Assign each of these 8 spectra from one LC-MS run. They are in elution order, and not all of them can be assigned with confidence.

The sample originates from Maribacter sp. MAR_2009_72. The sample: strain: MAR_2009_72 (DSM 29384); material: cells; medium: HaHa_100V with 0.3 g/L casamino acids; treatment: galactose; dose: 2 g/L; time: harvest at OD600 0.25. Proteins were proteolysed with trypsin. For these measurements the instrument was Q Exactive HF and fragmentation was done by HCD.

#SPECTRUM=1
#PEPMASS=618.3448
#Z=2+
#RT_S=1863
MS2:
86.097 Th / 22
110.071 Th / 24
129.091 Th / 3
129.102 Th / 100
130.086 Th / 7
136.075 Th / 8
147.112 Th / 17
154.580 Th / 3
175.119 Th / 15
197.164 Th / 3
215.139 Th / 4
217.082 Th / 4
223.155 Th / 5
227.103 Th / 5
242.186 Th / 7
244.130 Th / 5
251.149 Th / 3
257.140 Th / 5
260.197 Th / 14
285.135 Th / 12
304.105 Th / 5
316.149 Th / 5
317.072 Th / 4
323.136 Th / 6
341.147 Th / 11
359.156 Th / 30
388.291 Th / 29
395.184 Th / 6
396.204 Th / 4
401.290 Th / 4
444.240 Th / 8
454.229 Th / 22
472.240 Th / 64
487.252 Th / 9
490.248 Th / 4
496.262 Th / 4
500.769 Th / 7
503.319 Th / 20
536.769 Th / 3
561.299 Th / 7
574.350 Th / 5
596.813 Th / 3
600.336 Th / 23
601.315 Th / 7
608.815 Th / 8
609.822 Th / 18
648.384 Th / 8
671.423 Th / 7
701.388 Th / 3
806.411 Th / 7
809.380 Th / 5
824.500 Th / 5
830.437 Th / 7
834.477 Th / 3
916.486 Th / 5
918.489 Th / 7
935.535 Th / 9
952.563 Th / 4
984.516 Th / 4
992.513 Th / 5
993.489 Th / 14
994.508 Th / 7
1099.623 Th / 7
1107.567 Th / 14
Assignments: 175.119 (y1), 401.290 (y3), 671.423 (y6), 834.477 (y7), 935.535 (y8), 1107.567 (y10), 918.489 (y8-NH3), 609.822 (precursor-NH3++), 86.097 (immonium L/I), 136.075 (immonium Y)
Leading candidate: KGDTYNGVLLR
Reliability: 85%
Lower-ranked matches: something else (confidence 15%)
Elemental formula: C54H90N16O17; Residues whose order the peaks leave open: G2-D3, N6-V8

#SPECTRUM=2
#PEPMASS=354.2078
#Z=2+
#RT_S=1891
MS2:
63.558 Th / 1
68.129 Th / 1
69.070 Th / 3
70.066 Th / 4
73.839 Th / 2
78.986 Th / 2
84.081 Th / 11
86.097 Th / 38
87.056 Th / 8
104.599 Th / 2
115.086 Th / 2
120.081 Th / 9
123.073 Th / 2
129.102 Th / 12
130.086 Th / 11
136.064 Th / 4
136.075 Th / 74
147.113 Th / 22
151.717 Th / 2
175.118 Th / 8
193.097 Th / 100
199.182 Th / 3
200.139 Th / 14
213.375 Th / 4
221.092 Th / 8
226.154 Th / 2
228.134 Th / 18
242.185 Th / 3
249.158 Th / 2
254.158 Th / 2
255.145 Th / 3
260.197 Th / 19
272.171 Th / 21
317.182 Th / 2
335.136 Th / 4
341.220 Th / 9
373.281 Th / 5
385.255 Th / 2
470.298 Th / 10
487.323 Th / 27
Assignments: none
Leading candidate: unidentified

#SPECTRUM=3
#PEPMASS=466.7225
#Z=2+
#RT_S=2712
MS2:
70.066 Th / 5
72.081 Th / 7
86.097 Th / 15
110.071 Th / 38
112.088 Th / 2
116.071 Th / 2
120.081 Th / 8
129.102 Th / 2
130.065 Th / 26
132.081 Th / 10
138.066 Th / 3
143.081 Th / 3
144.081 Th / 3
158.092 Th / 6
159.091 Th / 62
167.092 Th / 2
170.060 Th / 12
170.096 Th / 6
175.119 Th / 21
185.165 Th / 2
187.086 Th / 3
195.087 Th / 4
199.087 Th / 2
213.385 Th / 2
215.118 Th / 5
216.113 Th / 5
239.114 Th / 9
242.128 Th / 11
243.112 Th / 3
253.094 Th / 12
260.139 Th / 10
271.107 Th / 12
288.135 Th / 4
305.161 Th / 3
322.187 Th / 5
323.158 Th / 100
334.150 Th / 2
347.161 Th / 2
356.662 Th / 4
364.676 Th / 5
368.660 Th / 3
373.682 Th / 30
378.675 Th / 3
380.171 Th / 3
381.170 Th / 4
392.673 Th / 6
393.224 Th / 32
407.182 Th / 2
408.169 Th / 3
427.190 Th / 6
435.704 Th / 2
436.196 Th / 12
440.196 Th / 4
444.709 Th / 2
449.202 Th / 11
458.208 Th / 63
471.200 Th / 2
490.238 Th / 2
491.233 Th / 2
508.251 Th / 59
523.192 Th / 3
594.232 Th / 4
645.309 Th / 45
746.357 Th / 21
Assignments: none
Leading candidate: none found

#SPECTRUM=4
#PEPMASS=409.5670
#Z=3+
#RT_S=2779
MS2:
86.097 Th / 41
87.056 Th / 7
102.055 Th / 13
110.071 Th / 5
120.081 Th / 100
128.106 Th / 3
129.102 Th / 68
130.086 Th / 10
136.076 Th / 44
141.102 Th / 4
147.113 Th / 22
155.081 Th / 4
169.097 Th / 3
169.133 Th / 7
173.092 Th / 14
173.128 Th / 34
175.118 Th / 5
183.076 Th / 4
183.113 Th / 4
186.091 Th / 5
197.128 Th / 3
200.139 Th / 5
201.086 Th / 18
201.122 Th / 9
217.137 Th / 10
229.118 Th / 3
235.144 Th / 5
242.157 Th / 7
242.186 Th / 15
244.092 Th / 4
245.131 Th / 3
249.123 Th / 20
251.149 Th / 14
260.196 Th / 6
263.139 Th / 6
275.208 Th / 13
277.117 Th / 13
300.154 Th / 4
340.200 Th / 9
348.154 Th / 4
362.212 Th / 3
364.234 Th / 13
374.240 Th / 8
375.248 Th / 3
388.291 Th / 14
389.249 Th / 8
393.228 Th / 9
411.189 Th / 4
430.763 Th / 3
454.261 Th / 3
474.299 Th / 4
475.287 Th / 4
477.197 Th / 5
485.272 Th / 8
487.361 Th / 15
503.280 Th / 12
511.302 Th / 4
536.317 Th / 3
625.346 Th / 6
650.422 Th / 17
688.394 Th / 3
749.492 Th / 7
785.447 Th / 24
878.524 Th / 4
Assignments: 147.113 (y1), 260.196 (y2), 374.240 (y3), 503.280 (y4), 251.149 (b2), 364.234 (b3), 511.302 (b4), 625.346 (b5), 129.102 (y1-H2O), 130.086 (y1-NH3), 242.186 (y2-H2O), 485.272 (y4-H2O), 86.097 (immonium L/I), 87.056 (immonium N), 102.055 (immonium E), 110.071 (immonium H), 120.081 (immonium F)
Leading candidate: LHLFNVENIK
Reliability: 99%
Elemental formula: C57H91N15O15; Residues whose order the peaks leave open: L1-H2
Probable co-eluting peptide: FEAEVYVLKK (3+), giving 275.208 (y2), 277.117 (b2), 348.154 (b3), 388.291 (y3), 477.197 (b4), 487.361 (y4), 650.422 (y5), 749.492 (y6)

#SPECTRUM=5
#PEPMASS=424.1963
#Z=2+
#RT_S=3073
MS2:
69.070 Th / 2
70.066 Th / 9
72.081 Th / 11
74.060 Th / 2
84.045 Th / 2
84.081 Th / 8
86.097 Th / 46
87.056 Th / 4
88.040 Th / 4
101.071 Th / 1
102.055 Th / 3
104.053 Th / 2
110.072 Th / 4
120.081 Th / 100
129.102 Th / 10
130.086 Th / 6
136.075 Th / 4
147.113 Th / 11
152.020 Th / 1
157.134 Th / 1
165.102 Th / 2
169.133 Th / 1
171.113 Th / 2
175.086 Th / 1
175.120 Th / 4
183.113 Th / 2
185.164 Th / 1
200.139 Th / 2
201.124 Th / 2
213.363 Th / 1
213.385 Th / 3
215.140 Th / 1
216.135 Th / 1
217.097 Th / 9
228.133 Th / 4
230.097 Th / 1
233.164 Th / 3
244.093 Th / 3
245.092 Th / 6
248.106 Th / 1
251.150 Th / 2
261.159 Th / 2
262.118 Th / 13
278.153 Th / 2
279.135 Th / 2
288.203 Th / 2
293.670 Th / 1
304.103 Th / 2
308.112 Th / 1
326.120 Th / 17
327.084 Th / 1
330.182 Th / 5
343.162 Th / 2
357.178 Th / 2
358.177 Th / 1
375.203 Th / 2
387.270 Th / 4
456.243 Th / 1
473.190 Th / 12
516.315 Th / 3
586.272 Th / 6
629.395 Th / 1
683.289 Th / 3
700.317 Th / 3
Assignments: none
Leading candidate: unassigned

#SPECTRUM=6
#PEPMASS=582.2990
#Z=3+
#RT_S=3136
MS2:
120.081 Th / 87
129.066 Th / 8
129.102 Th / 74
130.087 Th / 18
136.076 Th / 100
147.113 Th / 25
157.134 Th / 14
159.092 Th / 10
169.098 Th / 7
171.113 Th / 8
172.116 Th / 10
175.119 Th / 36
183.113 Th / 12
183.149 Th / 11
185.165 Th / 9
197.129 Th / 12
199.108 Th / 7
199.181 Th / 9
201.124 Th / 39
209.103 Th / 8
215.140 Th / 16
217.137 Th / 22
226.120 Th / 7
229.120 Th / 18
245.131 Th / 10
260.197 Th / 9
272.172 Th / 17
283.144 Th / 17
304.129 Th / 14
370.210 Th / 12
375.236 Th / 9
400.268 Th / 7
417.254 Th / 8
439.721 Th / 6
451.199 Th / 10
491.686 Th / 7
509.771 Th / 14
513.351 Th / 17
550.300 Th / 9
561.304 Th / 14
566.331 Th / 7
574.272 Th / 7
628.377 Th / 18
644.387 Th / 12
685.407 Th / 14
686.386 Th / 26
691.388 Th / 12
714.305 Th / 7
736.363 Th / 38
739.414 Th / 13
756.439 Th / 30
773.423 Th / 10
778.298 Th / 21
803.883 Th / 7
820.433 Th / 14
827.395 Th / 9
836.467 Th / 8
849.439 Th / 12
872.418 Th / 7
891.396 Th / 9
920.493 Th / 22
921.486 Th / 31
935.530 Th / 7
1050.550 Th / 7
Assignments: 175.119 (y1), 550.300 (y4), 736.363 (y6), 920.493 (y8), 439.721 (b8-H2O++), 120.081 (immonium F)
Leading candidate: ESHKELTALGEDIFR
Reliability: 80%
Lower-ranked matches: something else (confidence 20%)

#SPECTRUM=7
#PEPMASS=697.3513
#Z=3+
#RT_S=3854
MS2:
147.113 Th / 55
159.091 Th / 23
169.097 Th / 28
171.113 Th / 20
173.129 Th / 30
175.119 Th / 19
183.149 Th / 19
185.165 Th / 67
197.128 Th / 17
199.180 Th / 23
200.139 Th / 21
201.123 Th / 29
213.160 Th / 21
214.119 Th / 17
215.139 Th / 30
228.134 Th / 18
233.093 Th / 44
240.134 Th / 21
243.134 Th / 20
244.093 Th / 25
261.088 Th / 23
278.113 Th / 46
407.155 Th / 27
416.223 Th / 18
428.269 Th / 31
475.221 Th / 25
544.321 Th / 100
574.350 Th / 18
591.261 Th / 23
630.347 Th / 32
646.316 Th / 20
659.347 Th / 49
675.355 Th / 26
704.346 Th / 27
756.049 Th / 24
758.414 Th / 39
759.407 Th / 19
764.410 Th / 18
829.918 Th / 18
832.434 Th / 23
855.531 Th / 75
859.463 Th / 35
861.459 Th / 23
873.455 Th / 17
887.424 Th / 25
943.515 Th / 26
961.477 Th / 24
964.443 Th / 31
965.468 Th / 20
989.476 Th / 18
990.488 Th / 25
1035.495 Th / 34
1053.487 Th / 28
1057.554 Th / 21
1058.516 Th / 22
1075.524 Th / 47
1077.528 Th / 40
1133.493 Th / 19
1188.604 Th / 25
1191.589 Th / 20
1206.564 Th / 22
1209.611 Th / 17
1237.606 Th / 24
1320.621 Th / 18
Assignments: none
Leading candidate: none found

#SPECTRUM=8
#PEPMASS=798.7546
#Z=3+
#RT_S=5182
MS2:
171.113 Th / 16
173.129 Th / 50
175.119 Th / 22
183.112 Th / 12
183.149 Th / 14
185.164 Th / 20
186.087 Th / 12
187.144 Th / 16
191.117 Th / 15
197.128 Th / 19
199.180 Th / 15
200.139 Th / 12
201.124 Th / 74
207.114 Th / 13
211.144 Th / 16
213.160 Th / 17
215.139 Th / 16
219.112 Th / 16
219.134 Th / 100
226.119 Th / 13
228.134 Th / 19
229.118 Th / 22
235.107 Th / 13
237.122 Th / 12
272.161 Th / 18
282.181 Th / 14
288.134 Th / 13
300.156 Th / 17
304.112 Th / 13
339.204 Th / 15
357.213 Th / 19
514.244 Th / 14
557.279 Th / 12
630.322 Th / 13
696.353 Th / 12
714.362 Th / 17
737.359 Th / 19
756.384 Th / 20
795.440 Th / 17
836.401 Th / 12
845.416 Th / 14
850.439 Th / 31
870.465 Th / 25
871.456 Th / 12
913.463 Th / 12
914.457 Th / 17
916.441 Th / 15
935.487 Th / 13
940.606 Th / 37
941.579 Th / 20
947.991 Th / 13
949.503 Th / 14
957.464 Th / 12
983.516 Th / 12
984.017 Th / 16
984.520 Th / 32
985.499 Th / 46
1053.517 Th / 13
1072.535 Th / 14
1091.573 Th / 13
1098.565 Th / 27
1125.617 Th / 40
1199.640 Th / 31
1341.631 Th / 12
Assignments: none
Leading candidate: no peptide assigned